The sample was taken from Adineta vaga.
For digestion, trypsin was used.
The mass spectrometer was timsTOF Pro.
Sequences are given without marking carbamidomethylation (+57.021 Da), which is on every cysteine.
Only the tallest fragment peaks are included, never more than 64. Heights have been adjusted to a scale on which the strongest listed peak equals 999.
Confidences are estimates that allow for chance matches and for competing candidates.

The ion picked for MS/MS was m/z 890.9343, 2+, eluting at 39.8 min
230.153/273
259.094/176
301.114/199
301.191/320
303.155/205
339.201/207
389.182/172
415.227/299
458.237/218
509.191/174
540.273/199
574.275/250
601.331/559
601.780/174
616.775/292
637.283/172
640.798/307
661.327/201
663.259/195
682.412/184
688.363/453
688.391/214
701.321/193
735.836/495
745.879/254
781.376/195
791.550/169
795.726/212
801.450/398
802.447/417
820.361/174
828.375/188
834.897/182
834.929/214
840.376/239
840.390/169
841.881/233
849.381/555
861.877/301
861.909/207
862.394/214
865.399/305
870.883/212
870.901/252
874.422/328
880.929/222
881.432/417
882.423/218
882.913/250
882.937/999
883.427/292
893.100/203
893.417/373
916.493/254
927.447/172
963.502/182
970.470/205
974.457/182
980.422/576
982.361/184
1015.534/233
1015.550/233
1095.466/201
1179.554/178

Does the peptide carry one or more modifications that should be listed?
No, none to report.

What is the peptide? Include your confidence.
TKYDEEVDLSSVNPGK
P(correct): 0.99
Other contenders: n/a

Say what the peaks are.
* 230.153 = b2
* 301.191 = y3
* 415.227 = y4
* 601.331 = y6
* 637.283 = b5
* 688.363 = y7
* 801.450 = y8
* 865.399 = b7
* 882.423 = prec-NH3(2+)
* 980.422 = b8
* 1015.534 = y10

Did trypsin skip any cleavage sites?
The peptide has 1, after K2.